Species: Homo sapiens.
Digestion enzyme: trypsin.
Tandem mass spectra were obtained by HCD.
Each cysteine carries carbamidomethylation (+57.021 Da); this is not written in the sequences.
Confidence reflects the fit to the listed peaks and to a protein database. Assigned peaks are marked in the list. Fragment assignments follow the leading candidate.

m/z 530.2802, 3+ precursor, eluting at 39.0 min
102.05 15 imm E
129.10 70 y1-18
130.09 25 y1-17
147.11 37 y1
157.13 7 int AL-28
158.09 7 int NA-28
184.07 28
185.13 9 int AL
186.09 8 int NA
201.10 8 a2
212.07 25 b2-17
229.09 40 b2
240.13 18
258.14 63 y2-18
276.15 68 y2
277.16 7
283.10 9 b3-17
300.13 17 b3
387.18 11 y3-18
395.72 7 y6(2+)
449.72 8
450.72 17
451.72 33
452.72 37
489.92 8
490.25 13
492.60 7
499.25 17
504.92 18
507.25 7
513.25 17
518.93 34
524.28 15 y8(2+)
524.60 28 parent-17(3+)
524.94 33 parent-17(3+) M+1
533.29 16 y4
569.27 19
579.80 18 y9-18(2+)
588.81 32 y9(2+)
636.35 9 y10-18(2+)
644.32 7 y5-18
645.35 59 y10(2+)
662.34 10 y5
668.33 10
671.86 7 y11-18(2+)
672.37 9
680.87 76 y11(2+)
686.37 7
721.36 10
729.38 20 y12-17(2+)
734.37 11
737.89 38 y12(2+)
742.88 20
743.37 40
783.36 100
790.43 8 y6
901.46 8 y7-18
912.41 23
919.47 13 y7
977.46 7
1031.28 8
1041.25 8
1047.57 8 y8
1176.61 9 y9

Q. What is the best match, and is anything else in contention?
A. NNALEKEKEKEEK
Probability: 0.90

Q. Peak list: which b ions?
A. b2 and b3.

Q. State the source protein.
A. Structural maintenance of chromosomes protein 4 (SMC4, Q9NTJ3), residues 446 to 458.